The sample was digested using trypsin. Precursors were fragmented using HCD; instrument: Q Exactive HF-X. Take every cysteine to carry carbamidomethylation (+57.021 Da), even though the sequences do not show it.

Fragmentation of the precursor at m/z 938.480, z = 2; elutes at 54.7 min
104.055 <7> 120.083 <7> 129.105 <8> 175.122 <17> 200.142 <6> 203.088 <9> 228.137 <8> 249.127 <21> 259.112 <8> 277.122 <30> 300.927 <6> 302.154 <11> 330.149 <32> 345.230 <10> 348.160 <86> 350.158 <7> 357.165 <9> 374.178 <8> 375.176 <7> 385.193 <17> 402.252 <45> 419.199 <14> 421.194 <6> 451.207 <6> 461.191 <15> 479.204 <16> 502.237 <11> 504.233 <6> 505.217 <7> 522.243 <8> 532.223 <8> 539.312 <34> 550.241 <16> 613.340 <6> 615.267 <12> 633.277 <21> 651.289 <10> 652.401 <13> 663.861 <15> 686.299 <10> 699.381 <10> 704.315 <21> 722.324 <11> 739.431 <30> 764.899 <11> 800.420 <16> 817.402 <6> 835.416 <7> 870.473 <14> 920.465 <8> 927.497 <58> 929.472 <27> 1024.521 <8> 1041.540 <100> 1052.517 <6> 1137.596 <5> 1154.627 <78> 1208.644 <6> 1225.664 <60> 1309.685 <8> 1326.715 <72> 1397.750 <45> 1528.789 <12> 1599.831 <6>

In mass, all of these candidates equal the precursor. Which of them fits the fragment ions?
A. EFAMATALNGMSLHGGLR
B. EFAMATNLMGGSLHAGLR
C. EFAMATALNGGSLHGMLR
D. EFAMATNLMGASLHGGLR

It is A, EFAMATALNGMSLHGGLR. Matches among the b and y ions: 26 for A, 16 for B, 21 for C and 20 for D.

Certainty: confident, 99%
Peaks accounted for:
y1	175.122
y3	345.230
y4	402.252
y5	539.312
y6	652.401
y7	739.431
y8	870.473
y9	927.497
y10	1041.540
y11	1154.627
y12	1225.664
y12++	613.340
y13	1326.715
y13++	663.861
y14	1397.750
y14++	699.381
y15	1528.789
y15++	764.899
y16	1599.831
y16++	800.420
b2	277.122
b3	348.160
b4	479.204
b5	550.241
b6	651.289
b7	722.324
b8	835.416
y10-NH3	1024.521
y11-NH3	1137.596
y12-NH3	1208.644
y13-NH3	1309.685
b2-H2O	259.112
b3-H2O	330.149
b4-H2O	461.191
b6-H2O	633.277
b7-H2O	704.315
b8-H2O	817.402
a2	249.127
a4	451.207
a5	522.243
parent-H2O++	929.472
int(LN-CO)	200.142
int(AM)	203.088
int(LN)	228.137
int(FAM)	350.158
int(AMAT)	375.176
int(FAMA)	421.194
M immonium	104.055
F immonium	120.083